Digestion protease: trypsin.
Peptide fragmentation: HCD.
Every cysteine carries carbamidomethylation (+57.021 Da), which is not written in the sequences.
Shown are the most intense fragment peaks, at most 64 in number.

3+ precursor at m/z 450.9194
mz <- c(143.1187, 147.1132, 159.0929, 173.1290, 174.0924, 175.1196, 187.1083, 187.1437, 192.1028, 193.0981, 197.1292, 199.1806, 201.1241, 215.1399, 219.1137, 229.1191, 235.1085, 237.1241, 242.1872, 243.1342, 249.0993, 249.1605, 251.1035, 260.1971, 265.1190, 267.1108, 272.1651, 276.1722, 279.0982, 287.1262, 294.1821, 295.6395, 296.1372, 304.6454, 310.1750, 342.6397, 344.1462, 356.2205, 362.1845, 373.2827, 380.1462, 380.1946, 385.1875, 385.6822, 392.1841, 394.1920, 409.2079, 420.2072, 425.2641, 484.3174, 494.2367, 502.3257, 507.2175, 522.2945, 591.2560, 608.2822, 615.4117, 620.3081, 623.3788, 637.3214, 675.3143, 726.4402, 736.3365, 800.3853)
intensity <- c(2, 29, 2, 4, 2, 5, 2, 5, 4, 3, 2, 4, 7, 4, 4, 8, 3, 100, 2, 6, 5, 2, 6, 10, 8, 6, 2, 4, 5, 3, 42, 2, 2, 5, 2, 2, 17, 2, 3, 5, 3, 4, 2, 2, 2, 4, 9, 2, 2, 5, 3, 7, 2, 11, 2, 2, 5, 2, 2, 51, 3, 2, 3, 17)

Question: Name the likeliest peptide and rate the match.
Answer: EHLNNQLEILK
Assignment confidence: firm, 99%

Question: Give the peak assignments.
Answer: 147.1132 is y1, 260.1971 is y2, 373.2827 is y3, 187.1437 is y3²⁺, 502.3257 is y4, 615.4117 is y5, 267.1108 is b2, 380.1946 is b3, 494.2367 is b4, 608.2822 is b5, 304.6454 is b5²⁺, 736.3365 is b6, 242.1872 is y2-H2O, 484.3174 is y4-H2O, 726.4402 is y6-NH3, 249.0993 is b2-H2O, 362.1845 is b3-H2O, 591.2560 is b5-NH3, 295.6395 is b5-H2O²⁺, 356.2205 is internal LEI
Probably mixed in: TYDLDFK/2 at m/z 451.22, with 265.1190 is b2, 294.1821 is y2, 380.1462 is b3, 409.2079 is y3, 522.2945 is y4, 637.3214 is y5, 800.3853 is y6